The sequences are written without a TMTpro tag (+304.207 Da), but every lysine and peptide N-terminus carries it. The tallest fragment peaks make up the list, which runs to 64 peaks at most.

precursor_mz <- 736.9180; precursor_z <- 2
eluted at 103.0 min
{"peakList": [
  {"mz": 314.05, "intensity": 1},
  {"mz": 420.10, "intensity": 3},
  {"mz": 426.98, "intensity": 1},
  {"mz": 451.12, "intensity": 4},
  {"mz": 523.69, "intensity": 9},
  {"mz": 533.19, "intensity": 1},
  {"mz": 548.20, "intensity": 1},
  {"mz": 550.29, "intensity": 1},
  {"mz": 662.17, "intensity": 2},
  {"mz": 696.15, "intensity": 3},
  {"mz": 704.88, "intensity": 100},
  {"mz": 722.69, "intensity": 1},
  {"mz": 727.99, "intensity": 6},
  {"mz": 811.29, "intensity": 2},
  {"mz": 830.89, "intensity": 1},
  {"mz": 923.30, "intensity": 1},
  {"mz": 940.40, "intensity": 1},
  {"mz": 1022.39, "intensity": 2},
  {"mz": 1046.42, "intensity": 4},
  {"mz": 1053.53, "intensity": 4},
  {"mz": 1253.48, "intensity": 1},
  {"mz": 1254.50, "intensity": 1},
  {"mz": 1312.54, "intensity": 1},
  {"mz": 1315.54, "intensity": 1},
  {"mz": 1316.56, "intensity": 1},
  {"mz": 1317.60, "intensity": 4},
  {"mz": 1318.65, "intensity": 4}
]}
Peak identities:
y1 +K	451.12
y2 +V	550.29
y6	1053.53
b1 +D	420.10
b3 +IE	662.17
b6 +NM(ox)V	1022.39
prec-H2O 2+	727.99
Shortlist:
1. DIENM(ox)VK, probability 85%
Molecular formula: C51[13C]14H111N11[15N]4O20S
Explained intensity: 14%
Bonds covered: 4 of 6
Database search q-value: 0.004
Protein: Stress-70 protein, mitochondrial (Hspa9, P38647)
Protein positions: 557-563

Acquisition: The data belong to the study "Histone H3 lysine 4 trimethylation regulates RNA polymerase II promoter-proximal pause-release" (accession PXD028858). The sample material stems from Mus musculus. Experimental condition: strain: E14 embryonic stem cells, DPY30-mAID; material: cells; extract: immunoprecipitate; mixed conditions: vehicle (DMSO) 0 h and auxin 8 h; anti-RNA polymerase II and IgG control pull-downs. Digestion protease: trypsin. Fragmentation: CID; instrument: Orbitrap Fusion Lumos. Low-resolution MS/MS; allow 0.5 m/z on fragment masses.